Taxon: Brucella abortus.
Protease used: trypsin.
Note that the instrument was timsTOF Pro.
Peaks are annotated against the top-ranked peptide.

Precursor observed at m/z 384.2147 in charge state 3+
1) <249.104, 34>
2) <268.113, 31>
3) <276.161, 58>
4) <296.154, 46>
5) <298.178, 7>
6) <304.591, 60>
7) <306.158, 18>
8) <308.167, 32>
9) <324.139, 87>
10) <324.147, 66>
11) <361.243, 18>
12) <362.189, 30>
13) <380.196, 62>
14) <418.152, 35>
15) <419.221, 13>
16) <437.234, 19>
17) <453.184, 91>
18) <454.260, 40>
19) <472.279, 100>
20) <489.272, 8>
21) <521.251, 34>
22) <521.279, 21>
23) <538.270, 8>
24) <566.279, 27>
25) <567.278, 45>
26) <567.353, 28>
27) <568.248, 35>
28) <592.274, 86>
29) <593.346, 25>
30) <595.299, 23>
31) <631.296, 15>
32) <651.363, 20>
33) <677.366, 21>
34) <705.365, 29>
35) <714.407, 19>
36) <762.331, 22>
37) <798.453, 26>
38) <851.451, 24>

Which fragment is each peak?
472.279 is y4 | 714.407 is y6 | 851.451 is y7 | 437.234 is b3 | 566.279 is b4 | 454.260 is y4-H2O | 567.353 is y5-H2O | 419.221 is b3-H2O

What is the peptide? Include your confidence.
LWHELPDIK
Match confidence: 98%

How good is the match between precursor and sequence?
Calculated m/z: 384.2134; error: +3.5 ppm.